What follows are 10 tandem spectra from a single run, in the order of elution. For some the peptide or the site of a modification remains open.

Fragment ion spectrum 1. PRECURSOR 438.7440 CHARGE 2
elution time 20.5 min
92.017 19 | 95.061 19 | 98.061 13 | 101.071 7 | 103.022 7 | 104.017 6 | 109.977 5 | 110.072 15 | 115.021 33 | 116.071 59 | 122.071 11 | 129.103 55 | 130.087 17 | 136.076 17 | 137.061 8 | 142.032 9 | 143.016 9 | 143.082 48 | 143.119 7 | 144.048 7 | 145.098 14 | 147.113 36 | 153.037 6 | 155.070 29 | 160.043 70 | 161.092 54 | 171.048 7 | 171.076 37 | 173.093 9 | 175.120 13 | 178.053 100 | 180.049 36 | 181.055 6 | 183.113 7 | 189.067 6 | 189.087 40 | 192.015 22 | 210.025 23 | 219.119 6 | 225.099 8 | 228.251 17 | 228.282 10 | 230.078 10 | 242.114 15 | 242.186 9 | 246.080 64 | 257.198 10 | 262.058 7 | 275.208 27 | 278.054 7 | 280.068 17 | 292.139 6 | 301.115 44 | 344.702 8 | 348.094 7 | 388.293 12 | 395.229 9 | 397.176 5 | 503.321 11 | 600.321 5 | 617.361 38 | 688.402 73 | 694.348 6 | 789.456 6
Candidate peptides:
1) STANDIKK 99%
Modifications: none; Chemical formula: C36H65N11O14; Calculated mass: 875.4712 Da; Termini: one end was not made by the enzyme
Marked peaks:
92.017 19 <?> | 95.061 19 <?> | 98.061 13 <?> | 101.071 7 <?> | 103.022 7 <?> | 104.017 6 <?> | 109.977 5 <?> | 110.072 15 <?> | 115.021 33 <?> | 116.071 59 <?> | 122.071 11 <?> | 129.103 55 <y1-H2O> | 130.087 17 <y1-NH3> | 136.076 17 <?> | 137.061 8 <?> | 142.032 9 <?> | 143.016 9 <?> | 143.082 48 <?> | 143.119 7 <?> | 144.048 7 <?> | 145.098 14 <?> | 147.113 36 <y1> | 153.037 6 <?> | 155.070 29 <?> | 160.043 70 <?> | 161.092 54 <a2> | 171.048 7 <?> | 171.076 37 <b2-H2O> | 173.093 9 <?> | 175.120 13 <?> | 178.053 100 <?> | 180.049 36 <?> | 181.055 6 <?> | 183.113 7 <?> | 189.067 6 <?> | 189.087 40 <b2> | 192.015 22 <?> | 210.025 23 <?> | 219.119 6 <?> | 225.099 8 <?> | 228.251 17 <?> | 228.282 10 <?> | 230.078 10 <?> | 242.114 15 <b3-H2O> | 242.186 9 <?> | 246.080 64 <?> | 257.198 10 <y2-H2O> | 262.058 7 <?> | 275.208 27 <y2> | 278.054 7 <?> | 280.068 17 <?> | 292.139 6 <?> | 301.115 44 <int. AND> | 344.702 8 <y6(2+)> | 348.094 7 <?> | 388.293 12 <y3> | 395.229 9 <y7(2+)> | 397.176 5 <?> | 503.321 11 <y4> | 600.321 5 <?> | 617.361 38 <y5> | 688.402 73 <y6> | 694.348 6 <?> | 789.456 6 <y7>

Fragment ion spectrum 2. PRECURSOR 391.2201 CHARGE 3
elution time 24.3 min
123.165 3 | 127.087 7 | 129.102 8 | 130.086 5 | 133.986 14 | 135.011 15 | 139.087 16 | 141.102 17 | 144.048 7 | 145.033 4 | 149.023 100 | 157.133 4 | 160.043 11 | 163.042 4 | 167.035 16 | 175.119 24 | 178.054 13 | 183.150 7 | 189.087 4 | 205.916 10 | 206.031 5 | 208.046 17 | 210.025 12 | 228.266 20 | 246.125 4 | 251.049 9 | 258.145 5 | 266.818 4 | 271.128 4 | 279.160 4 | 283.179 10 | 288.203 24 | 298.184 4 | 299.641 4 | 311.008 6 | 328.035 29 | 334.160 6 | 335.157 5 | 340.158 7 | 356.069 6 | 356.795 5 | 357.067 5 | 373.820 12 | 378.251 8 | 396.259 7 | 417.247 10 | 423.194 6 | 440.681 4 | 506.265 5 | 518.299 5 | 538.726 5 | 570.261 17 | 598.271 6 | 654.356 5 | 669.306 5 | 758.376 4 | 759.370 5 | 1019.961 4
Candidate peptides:
1) (+57.02)-KPLSGNTELR 40%
2) K(+57.02)PLSGNTELR 5%
3) anything else 55%
Marked peaks under the best match:
123.165 3 <?> | 127.087 7 <?> | 129.102 8 <?> | 130.086 5 <?> | 133.986 14 <?> | 135.011 15 <?> | 139.087 16 <?> | 141.102 17 <?> | 144.048 7 <?> | 145.033 4 <?> | 149.023 100 <?> | 157.133 4 <?> | 160.043 11 <?> | 163.042 4 <?> | 167.035 16 <?> | 175.119 24 <y1> | 178.054 13 <?> | 183.150 7 <?> | 189.087 4 <?> | 205.916 10 <?> | 206.031 5 <?> | 208.046 17 <?> | 210.025 12 <?> | 228.266 20 <?> | 246.125 4 <?> | 251.049 9 <?> | 258.145 5 <?> | 266.818 4 <?> | 271.128 4 <?> | 279.160 4 <?> | 283.179 10 <b2> | 288.203 24 <y2> | 298.184 4 <?> | 299.641 4 <?> | 311.008 6 <?> | 328.035 29 <?> | 334.160 6 <?> | 335.157 5 <?> | 340.158 7 <?> | 356.069 6 <?> | 356.795 5 <?> | 357.067 5 <?> | 373.820 12 <?> | 378.251 8 <b3-H2O> | 396.259 7 <b3> | 417.247 10 <y3> | 423.194 6 <?> | 440.681 4 <?> | 506.265 5 <?> | 518.299 5 <y4> | 538.726 5 <?> | 570.261 17 <?> | 598.271 6 <?> | 654.356 5 <b6> | 669.306 5 <?> | 758.376 4 <y7-H2O> | 759.370 5 <y7-NH3> | 1019.961 4 <?>

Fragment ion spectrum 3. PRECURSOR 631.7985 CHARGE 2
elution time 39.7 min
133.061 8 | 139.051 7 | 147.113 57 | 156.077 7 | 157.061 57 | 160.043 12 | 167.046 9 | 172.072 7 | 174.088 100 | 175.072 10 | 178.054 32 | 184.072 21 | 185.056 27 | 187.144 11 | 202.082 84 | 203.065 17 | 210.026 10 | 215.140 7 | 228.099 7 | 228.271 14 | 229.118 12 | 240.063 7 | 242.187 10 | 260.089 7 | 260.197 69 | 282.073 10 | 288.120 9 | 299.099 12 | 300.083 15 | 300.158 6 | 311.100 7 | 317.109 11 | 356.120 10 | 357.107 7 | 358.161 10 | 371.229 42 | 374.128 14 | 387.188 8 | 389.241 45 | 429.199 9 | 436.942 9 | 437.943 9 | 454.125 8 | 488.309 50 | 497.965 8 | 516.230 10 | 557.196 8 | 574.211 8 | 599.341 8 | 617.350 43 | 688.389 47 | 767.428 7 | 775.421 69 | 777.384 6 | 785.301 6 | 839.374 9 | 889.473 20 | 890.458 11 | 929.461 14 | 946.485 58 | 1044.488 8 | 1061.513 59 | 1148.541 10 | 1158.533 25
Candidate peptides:
1) NSDGNSAEVELK 99%
Modifications: none; Chemical formula: C50H83N15O23; Calculated mass: 1261.5786 Da; Termini: one end was not made by the enzyme
Marked peaks:
133.061 8 <?> | 139.051 7 <?> | 147.113 57 <y1> | 156.077 7 <?> | 157.061 57 <?> | 160.043 12 <?> | 167.046 9 <?> | 172.072 7 <int. GN> | 174.088 100 <a2> | 175.072 10 <int. SD-CO> | 178.054 32 <?> | 184.072 21 <b2-H2O> | 185.056 27 <b2-NH3> | 187.144 11 <?> | 202.082 84 <b2> | 203.065 17 <int. SD> | 210.026 10 <?> | 215.140 7 <?> | 228.099 7 <?> | 228.271 14 <?> | 229.118 12 <int. EV> | 240.063 7 <?> | 242.187 10 <y2-H2O> | 260.089 7 <int. SDG> | 260.197 69 <y2> | 282.073 10 <?> | 288.120 9 <int. SAE> | 299.099 12 <b3-H2O> | 300.083 15 <b3-NH3> | 300.158 6 <int. AEV> | 311.100 7 <?> | 317.109 11 <b3> | 356.120 10 <b4-H2O> | 357.107 7 <b4-NH3> | 358.161 10 <int. EVE> | 371.229 42 <y3-H2O> | 374.128 14 <b4> | 387.188 8 <int. SAEV> | 389.241 45 <y3> | 429.199 9 <int. AEVE> | 436.942 9 <?> | 437.943 9 <?> | 454.125 8 <?> | 488.309 50 <y4> | 497.965 8 <?> | 516.230 10 <?> | 557.196 8 <b6-H2O> | 574.211 8 <?> | 599.341 8 <y5-H2O> | 617.350 43 <y5> | 688.389 47 <y6> | 767.428 7 <?> | 775.421 69 <y7> | 777.384 6 <?> | 785.301 6 <?> | 839.374 9 <?> | 889.473 20 <?> | 890.458 11 <?> | 929.461 14 <y9-NH3> | 946.485 58 <y9> | 1044.488 8 <y10-NH3> | 1061.513 59 <y10> | 1148.541 10 <y11> | 1158.533 25 <?>

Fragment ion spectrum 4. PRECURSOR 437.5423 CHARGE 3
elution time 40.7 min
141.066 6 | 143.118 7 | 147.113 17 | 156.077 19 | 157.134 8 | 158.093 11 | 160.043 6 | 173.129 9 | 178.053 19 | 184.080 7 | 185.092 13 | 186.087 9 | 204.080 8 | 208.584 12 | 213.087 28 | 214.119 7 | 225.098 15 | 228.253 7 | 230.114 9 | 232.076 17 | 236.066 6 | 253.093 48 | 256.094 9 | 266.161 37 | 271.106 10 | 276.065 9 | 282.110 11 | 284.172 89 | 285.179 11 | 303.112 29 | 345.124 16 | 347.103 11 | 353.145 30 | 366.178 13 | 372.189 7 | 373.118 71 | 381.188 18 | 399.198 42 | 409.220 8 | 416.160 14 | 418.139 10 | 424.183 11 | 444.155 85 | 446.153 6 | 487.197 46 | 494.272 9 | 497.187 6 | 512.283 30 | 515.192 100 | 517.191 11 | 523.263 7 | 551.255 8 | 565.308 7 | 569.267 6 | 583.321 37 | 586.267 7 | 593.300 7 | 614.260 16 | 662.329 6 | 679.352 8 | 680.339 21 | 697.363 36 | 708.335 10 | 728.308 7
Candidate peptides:
1) PDC(+57.02)AAVNAIDHK 99%
Modifications: carbamidomethylation on C3; Chemical formula: C54H87N17O19S; Calculated mass: 1309.6085 Da
Marked peaks:
141.066 6 <?> | 143.118 7 <?> | 147.113 17 <y1> | 156.077 19 <?> | 157.134 8 <?> | 158.093 11 <int. NA-CO> | 160.043 6 <?> | 173.129 9 <?> | 178.053 19 <?> | 184.080 7 <?> | 185.092 13 <a2> | 186.087 9 <int. NA> | 204.080 8 <int. C(+57.02)A-CO> | 208.584 12 <?> | 213.087 28 <b2> | 214.119 7 <int. VN> | 225.098 15 <int. DH-CO> | 228.253 7 <?> | 230.114 9 <?> | 232.076 17 <int. C(+57.02)A> | 236.066 6 <?> | 253.093 48 <int. DH> | 256.094 9 <?> | 266.161 37 <y2-H2O> | 271.106 10 <?> | 276.065 9 <int. DC(+57.02)> | 282.110 11 <?> | 284.172 89 <y2> | 285.179 11 <?> | 303.112 29 <int. C(+57.02)AA> | 345.124 16 <a3> | 347.103 11 <int. DC(+57.02)A> | 353.145 30 <?> | 366.178 13 <int. IDH> | 372.189 7 <?> | 373.118 71 <b3> | 381.188 18 <y3-H2O> | 399.198 42 <y3> | 409.220 8 <?> | 416.160 14 <a4> | 418.139 10 <int. DC(+57.02)AA> | 424.183 11 <?> | 444.155 85 <b4> | 446.153 6 <?> | 487.197 46 <a5> | 494.272 9 <y4-H2O> | 497.187 6 <?> | 512.283 30 <y4> | 515.192 100 <b5> | 517.191 11 <?> | 523.263 7 <?> | 551.255 8 <?> | 565.308 7 <y5-H2O> | 569.267 6 <?> | 583.321 37 <y5> | 586.267 7 <a6> | 593.300 7 <?> | 614.260 16 <b6> | 662.329 6 <?> | 679.352 8 <y6-H2O> | 680.339 21 <y6-NH3> | 697.363 36 <y6> | 708.335 10 <?> | 728.308 7 <b7>

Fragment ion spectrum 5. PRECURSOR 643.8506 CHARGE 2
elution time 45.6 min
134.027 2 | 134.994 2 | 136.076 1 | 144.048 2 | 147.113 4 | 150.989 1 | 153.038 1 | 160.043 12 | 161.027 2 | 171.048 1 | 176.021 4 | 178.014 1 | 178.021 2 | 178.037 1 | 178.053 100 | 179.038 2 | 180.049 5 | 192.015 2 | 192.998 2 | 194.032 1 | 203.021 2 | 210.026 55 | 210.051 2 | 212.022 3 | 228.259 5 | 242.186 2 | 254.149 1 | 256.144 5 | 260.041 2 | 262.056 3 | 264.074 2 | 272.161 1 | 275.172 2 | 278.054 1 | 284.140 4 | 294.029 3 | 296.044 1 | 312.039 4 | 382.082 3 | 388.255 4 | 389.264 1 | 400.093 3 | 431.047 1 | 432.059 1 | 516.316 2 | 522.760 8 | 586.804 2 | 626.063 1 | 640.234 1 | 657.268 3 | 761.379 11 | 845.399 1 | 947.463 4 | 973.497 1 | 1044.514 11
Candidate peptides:
1) LKPWSNGDIGAK picked at isotope +1 99%
Modifications: none; Chemical formula: C58H92N16O17; Calculated mass: 1284.6826 Da
Marked peaks:
134.027 2 <?> | 134.994 2 <?> | 136.076 1 <?> | 144.048 2 <?> | 147.113 4 <y1> | 150.989 1 <?> | 153.038 1 <?> | 160.043 12 <?> | 161.027 2 <?> | 171.048 1 <?> | 176.021 4 <?> | 178.014 1 <?> | 178.021 2 <?> | 178.037 1 <?> | 178.053 100 <?> | 179.038 2 <?> | 180.049 5 <?> | 192.015 2 <?> | 192.998 2 <?> | 194.032 1 <?> | 203.021 2 <?> | 210.026 55 <?> | 210.051 2 <?> | 212.022 3 <?> | 228.259 5 <?> | 242.186 2 <b2> | 254.149 1 <?> | 256.144 5 <?> | 260.041 2 <?> | 262.056 3 <?> | 264.074 2 <?> | 272.161 1 <?> | 275.172 2 <y3> | 278.054 1 <?> | 284.140 4 <?> | 294.029 3 <?> | 296.044 1 <?> | 312.039 4 <?> | 382.082 3 <?> | 388.255 4 <y4> | 389.264 1 <?> | 400.093 3 <?> | 431.047 1 <?> | 432.059 1 <?> | 516.316 2 <?> | 522.760 8 <y10(2+)> | 586.804 2 <y11(2+)> | 626.063 1 <?> | 640.234 1 <?> | 657.268 3 <?> | 761.379 11 <y8> | 845.399 1 <?> | 947.463 4 <y9> | 973.497 1 <?> | 1044.514 11 <y10>

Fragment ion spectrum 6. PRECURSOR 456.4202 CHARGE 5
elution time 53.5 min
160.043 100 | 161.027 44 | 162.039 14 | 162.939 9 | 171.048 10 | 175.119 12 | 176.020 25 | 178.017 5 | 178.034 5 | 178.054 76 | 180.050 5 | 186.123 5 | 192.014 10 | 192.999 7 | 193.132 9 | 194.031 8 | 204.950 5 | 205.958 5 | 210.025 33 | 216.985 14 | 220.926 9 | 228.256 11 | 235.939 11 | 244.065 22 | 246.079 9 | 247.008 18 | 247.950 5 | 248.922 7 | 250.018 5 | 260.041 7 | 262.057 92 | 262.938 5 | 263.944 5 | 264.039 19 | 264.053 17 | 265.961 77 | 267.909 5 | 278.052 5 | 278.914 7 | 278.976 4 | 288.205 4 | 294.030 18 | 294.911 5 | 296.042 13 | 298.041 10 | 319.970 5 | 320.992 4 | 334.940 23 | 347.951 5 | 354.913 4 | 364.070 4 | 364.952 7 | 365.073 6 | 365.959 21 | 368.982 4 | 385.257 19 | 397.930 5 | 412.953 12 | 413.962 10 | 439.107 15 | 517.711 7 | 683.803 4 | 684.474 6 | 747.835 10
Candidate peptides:
1) GKPSC(+57.02)HSGHVGDFAGYYAPIR picked at isotope +2 45%
2) anything else 55%
Marked peaks:
160.043 100 <?> | 161.027 44 <?> | 162.039 14 <?> | 162.939 9 <?> | 171.048 10 <?> | 175.119 12 <y1> | 176.020 25 <?> | 178.017 5 <?> | 178.034 5 <?> | 178.054 76 <?> | 180.050 5 <?> | 186.123 5 <b2> | 192.014 10 <?> | 192.999 7 <?> | 193.132 9 <y3(2+)> | 194.031 8 <?> | 204.950 5 <?> | 205.958 5 <?> | 210.025 33 <?> | 216.985 14 <?> | 220.926 9 <?> | 228.256 11 <?> | 235.939 11 <?> | 244.065 22 <?> | 246.079 9 <?> | 247.008 18 <?> | 247.950 5 <?> | 248.922 7 <?> | 250.018 5 <?> | 260.041 7 <?> | 262.057 92 <?> | 262.938 5 <?> | 263.944 5 <?> | 264.039 19 <?> | 264.053 17 <?> | 265.961 77 <?> | 267.909 5 <?> | 278.052 5 <?> | 278.914 7 <?> | 278.976 4 <?> | 288.205 4 <y2> | 294.030 18 <?> | 294.911 5 <?> | 296.042 13 <?> | 298.041 10 <?> | 319.970 5 <?> | 320.992 4 <?> | 334.940 23 <?> | 347.951 5 <?> | 354.913 4 <?> | 364.070 4 <?> | 364.952 7 <?> | 365.073 6 <?> | 365.959 21 <?> | 368.982 4 <?> | 385.257 19 <y3> | 397.930 5 <?> | 412.953 12 <?> | 413.962 10 <?> | 439.107 15 <?> | 517.711 7 <?> | 683.803 4 <b13(2+)> | 684.474 6 <?> | 747.835 10 <b15(2+)>

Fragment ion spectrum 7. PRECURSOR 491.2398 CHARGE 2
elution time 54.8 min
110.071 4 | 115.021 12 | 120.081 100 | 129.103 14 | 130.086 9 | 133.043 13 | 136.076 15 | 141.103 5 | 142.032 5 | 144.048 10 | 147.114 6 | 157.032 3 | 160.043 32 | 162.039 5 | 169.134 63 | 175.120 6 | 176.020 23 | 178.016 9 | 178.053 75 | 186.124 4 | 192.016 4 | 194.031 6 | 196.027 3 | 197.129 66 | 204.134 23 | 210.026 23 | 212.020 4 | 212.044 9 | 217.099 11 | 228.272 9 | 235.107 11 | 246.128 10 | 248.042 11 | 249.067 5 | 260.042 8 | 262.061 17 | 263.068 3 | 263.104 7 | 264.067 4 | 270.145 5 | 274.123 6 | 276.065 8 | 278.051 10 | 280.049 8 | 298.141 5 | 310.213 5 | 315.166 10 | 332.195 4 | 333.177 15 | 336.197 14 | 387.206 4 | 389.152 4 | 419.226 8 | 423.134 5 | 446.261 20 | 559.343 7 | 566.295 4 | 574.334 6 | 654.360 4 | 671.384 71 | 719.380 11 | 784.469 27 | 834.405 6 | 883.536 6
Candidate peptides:
1) FDC(+57.02)ILE(+57.02)K 75%
2) anything else 25%
Marked peaks:
110.071 4 <?> | 115.021 12 <?> | 120.081 100 <imm(F)> | 129.103 14 <y1-H2O> | 130.086 9 <y1-NH3> | 133.043 13 <imm(C(cam))> | 136.076 15 <?> | 141.103 5 <?> | 142.032 5 <?> | 144.048 10 <?> | 147.114 6 <y1> | 157.032 3 <?> | 160.043 32 <?> | 162.039 5 <?> | 169.134 63 <?> | 175.120 6 <?> | 176.020 23 <?> | 178.016 9 <?> | 178.053 75 <?> | 186.124 4 <?> | 192.016 4 <?> | 194.031 6 <?> | 196.027 3 <?> | 197.129 66 <?> | 204.134 23 <?> | 210.026 23 <?> | 212.020 4 <?> | 212.044 9 <?> | 217.099 11 <?> | 228.272 9 <?> | 235.107 11 <a2> | 246.128 10 <?> | 248.042 11 <?> | 249.067 5 <?> | 260.042 8 <?> | 262.061 17 <?> | 263.068 3 <?> | 263.104 7 <b2> | 264.067 4 <?> | 270.145 5 <?> | 274.123 6 <?> | 276.065 8 <?> | 278.051 10 <?> | 280.049 8 <?> | 298.141 5 <?> | 310.213 5 <?> | 315.166 10 <y2-H2O> | 332.195 4 <?> | 333.177 15 <y2> | 336.197 14 <?> | 387.206 4 <int. C(+57.02)IL> | 389.152 4 <int. DC(+57.02)I> | 419.226 8 <?> | 423.134 5 <b3> | 446.261 20 <y3> | 559.343 7 <y4> | 566.295 4 <?> | 574.334 6 <?> | 654.360 4 <?> | 671.384 71 <?> | 719.380 11 <y5> | 784.469 27 <?> | 834.405 6 <y6> | 883.536 6 <?>

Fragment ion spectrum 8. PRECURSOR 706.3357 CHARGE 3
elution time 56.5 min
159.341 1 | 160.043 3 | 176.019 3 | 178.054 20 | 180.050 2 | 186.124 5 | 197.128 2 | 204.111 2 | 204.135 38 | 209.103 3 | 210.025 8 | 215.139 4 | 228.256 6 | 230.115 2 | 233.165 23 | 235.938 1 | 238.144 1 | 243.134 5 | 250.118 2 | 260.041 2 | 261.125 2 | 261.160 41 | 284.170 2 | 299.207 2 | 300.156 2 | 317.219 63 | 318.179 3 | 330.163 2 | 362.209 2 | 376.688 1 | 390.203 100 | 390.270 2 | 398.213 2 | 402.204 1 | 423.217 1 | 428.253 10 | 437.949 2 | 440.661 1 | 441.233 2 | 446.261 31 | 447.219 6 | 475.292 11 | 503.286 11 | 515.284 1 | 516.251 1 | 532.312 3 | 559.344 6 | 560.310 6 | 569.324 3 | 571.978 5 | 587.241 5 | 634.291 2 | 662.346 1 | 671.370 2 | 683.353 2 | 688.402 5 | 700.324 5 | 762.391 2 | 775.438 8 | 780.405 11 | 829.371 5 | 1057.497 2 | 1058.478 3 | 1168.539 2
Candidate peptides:
1) HAAFC(+57.02)LETQNYPDAVNHK picked at isotope +2 90%
Modifications: carbamidomethylation on C5; Chemical formula: C92H135N27O29S; Calculated mass: 2113.9640 Da
Marked peaks:
159.341 1 <?> | 160.043 3 <?> | 176.019 3 <?> | 178.054 20 <?> | 180.050 2 <?> | 186.124 5 <?> | 197.128 2 <?> | 204.111 2 <?> | 204.135 38 <?> | 209.103 3 <b2> | 210.025 8 <?> | 215.139 4 <?> | 228.256 6 <?> | 230.115 2 <?> | 233.165 23 <?> | 235.938 1 <?> | 238.144 1 <?> | 243.134 5 <?> | 250.118 2 <?> | 260.041 2 <?> | 261.125 2 <?> | 261.160 41 <?> | 284.170 2 <y2> | 299.207 2 <?> | 300.156 2 <?> | 317.219 63 <?> | 318.179 3 <?> | 330.163 2 <?> | 362.209 2 <?> | 376.688 1 <?> | 390.203 100 <?> | 390.270 2 <?> | 398.213 2 <y3> | 402.204 1 <?> | 423.217 1 <?> | 428.253 10 <?> | 437.949 2 <?> | 440.661 1 <?> | 441.233 2 <?> | 446.261 31 <?> | 447.219 6 <?> | 475.292 11 <?> | 503.286 11 <?> | 515.284 1 <?> | 516.251 1 <?> | 532.312 3 <?> | 559.344 6 <?> | 560.310 6 <?> | 569.324 3 <?> | 571.978 5 <?> | 587.241 5 <b5> | 634.291 2 <?> | 662.346 1 <?> | 671.370 2 <?> | 683.353 2 <y6> | 688.402 5 <?> | 700.324 5 <b6> | 762.391 2 <y7-H2O> | 775.438 8 <?> | 780.405 11 <y7> | 829.371 5 <b7> | 1057.497 2 <y9> | 1058.478 3 <b9> | 1168.539 2 <y10-NH3>

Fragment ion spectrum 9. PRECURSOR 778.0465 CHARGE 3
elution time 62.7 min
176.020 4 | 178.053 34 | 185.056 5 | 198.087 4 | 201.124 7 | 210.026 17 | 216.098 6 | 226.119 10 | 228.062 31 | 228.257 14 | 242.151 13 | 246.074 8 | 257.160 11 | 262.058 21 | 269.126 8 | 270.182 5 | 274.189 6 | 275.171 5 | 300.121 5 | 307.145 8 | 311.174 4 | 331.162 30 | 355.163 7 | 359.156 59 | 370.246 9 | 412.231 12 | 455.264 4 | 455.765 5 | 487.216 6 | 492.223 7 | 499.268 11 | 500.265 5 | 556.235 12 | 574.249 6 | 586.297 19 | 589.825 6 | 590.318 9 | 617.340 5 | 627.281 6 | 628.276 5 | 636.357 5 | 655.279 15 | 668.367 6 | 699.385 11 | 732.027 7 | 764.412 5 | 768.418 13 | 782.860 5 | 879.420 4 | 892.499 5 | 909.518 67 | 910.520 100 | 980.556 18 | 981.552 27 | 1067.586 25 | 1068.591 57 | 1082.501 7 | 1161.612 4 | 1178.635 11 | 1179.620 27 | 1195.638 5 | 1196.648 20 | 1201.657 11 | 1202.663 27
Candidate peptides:
1) (+57.02)-AKLPSDVPQEQADQLYNAC(+57.02)K 35%
2) anything else 65%
Marked peaks:
176.020 4 <?> | 178.053 34 <?> | 185.056 5 <?> | 198.087 4 <?> | 201.124 7 <?> | 210.026 17 <?> | 216.098 6 <?> | 226.119 10 <?> | 228.062 31 <?> | 228.257 14 <?> | 242.151 13 <?> | 246.074 8 <?> | 257.160 11 <b2> | 262.058 21 <?> | 269.126 8 <?> | 270.182 5 <?> | 274.189 6 <?> | 275.171 5 <?> | 300.121 5 <?> | 307.145 8 <y2> | 311.174 4 <?> | 331.162 30 <?> | 355.163 7 <?> | 359.156 59 <?> | 370.246 9 <b3> | 412.231 12 <?> | 455.264 4 <?> | 455.765 5 <?> | 487.216 6 <?> | 492.223 7 <y4> | 499.268 11 <?> | 500.265 5 <?> | 556.235 12 <?> | 574.249 6 <?> | 586.297 19 <?> | 589.825 6 <?> | 590.318 9 <?> | 617.340 5 <?> | 627.281 6 <?> | 628.276 5 <?> | 636.357 5 <?> | 655.279 15 <y5> | 668.367 6 <?> | 699.385 11 <?> | 732.027 7 <?> | 764.412 5 <?> | 768.418 13 <b7> | 782.860 5 <y13(2+)> | 879.420 4 <y7-NH3> | 892.499 5 <?> | 909.518 67 <?> | 910.520 100 <?> | 980.556 18 <?> | 981.552 27 <?> | 1067.586 25 <?> | 1068.591 57 <?> | 1082.501 7 <y9> | 1161.612 4 <?> | 1178.635 11 <?> | 1179.620 27 <?> | 1195.638 5 <?> | 1196.648 20 <?> | 1201.657 11 <?> | 1202.663 27 <?>

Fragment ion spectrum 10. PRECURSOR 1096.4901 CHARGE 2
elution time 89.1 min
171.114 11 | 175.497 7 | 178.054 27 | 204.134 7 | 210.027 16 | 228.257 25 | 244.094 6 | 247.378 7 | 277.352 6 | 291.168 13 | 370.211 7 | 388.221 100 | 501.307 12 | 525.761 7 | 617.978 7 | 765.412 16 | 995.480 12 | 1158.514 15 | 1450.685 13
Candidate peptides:
1) GLLGDGNN(+0.98)EYYDDYTLPSGK 45%
2) GLLGDGN(+0.98)NEYYDDYTLPSGK 40%
3) anything else 15%
Marked peaks under the best match:
171.114 11 <b2> | 175.497 7 <?> | 178.054 27 <?> | 204.134 7 <y2> | 210.027 16 <?> | 228.257 25 <?> | 244.094 6 <?> | 247.378 7 <?> | 277.352 6 <?> | 291.168 13 <y3> | 370.211 7 <y4-H2O> | 388.221 100 <y4> | 501.307 12 <y5> | 525.761 7 <?> | 617.978 7 <?> | 765.412 16 <y7> | 995.480 12 <y9> | 1158.514 15 <y10> | 1450.685 13 <?>

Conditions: Species: Temnothorax nylanderi. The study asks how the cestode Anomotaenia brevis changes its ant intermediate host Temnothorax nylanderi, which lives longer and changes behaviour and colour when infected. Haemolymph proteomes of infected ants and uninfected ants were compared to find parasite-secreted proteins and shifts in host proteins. The protease here was trypsin. Precursors were fragmented using HCD; instrument: Q Exactive HF.